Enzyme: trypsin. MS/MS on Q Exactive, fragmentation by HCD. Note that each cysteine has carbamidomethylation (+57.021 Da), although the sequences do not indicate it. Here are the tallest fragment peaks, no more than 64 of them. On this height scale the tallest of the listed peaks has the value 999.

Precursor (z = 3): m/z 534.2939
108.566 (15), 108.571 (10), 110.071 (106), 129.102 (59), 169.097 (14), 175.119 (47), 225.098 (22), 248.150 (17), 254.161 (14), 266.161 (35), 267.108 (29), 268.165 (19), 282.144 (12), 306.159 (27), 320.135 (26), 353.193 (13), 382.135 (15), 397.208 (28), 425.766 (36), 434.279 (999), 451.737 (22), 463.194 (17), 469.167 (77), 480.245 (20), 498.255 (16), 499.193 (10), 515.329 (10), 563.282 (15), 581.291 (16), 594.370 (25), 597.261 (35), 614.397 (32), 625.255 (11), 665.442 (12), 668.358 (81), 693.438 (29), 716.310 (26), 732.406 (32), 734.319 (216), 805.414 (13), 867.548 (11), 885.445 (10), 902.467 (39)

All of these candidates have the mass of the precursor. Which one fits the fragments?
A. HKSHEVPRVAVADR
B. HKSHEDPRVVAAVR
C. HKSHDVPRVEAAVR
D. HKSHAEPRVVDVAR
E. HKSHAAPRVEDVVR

Best fit: B

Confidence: secure
Matched peaks: 175.119 -> y_1; 515.329 -> y_5; 614.397 -> y_6; 867.548 -> y_8; 434.279 -> y_8++; 668.358 -> y_12++; 732.406 -> y_13++; 266.161 -> b_2; 353.193 -> b_3; 734.319 -> b_6; 425.766 -> y_8-NH3++; 248.150 -> b_2-H2O; 716.310 -> b_6-H2O; 225.098 -> internal SH; 254.161 -> internal PR; 267.108 -> internal HE; 382.135 -> internal HED; 469.167 -> internal SHED; 594.370 -> internal PRVVAA; 110.071 -> imm(H)